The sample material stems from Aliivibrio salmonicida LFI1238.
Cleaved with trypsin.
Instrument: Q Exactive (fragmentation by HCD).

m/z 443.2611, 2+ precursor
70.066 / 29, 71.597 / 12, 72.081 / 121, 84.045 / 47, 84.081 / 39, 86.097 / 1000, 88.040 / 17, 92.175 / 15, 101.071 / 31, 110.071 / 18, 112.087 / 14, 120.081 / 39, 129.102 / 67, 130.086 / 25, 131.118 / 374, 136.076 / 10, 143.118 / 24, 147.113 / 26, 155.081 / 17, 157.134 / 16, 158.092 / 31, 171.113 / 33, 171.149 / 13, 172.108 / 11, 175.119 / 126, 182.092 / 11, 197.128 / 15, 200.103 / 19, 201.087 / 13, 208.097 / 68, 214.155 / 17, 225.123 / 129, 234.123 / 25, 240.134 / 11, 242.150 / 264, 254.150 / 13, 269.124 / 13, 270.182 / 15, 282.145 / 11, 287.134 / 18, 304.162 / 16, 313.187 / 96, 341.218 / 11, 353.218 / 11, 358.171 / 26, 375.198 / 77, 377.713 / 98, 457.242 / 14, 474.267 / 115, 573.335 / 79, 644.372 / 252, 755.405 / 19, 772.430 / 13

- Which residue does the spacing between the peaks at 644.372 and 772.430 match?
  Taking the difference yields 128.058, in agreement with glutamine (Q), residue mass 128.059.

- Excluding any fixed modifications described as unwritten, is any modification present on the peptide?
  None to report.

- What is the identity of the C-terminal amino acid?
  Arginine, symbol R.

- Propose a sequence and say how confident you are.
  LQAVVAER 0.99

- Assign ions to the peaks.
  72.081 (immonium V) | 84.045 (immonium E-H2O) | 86.097 (immonium L/I) | 101.071 (immonium Q) | 112.087 (immonium R-NH3) | 143.118 (int(AV-CO)) | 158.092 (y1-NH3) | 171.113 (int(AV)) | 172.108 (int(QA-CO)) | 175.119 (y1) | 200.103 (int(QA)) | 201.087 (int(AE)) | 214.155 (a2) | 225.123 (b2-NH3) | 242.150 (b2) | 270.182 (int(AVV)) | 287.134 (y2-NH3) | 304.162 (y2) | 313.187 (b3) | 341.218 (int(AVVA)) | 358.171 (y3-NH3) | 375.198 (y3) | 377.713 (y7-H2O++) | 457.242 (y4-NH3) | 474.267 (y4) | 573.335 (y5) | 644.372 (y6) | 755.405 (y7-NH3) | 772.430 (y7)

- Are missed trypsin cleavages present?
  The peptide contains none.

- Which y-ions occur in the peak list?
  y1, y2, y3, y4, y5, y6 and y7.